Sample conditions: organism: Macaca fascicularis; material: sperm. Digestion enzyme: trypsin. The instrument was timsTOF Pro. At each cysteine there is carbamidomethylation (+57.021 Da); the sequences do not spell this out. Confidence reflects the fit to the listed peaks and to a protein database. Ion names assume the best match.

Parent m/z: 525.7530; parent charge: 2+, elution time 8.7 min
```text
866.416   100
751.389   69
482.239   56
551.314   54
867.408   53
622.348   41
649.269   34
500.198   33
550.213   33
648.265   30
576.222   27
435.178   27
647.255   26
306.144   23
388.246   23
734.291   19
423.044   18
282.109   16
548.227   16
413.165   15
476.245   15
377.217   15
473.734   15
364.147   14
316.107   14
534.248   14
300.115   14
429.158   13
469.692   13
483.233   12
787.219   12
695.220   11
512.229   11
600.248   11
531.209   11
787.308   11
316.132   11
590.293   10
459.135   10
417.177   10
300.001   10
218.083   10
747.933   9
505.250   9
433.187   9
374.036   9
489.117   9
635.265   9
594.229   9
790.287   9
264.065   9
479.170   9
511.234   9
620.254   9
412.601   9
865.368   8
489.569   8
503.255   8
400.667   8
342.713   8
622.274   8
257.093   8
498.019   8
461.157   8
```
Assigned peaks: 388.246 is y4; 551.314 is y5; 622.348 is y6; 751.389 is y7; 866.416 is y8; 482.239 is y9^2; 300.115 is b3; 429.158 is b4; 500.198 is b5; 734.291 is b7; 282.109 is b3-18; 306.144 is internal-AYA; 364.147 is internal-EAY; 413.165 is internal-PDEA; 479.170 is internal-DEAY; 576.222 is internal-PDEAY
Candidate: SPDEAYAVAK (prob. 0.99)
Modified residues: none; Elemental formula: C46H71N11O17; Calculated monoisotopic mass: 1049.5029 Da; Precursor mass error: -10.9 ppm; Bond coverage: 7 of 9; Measured neutral mass: 1049.491 Da; Order taken from the database: V8-K10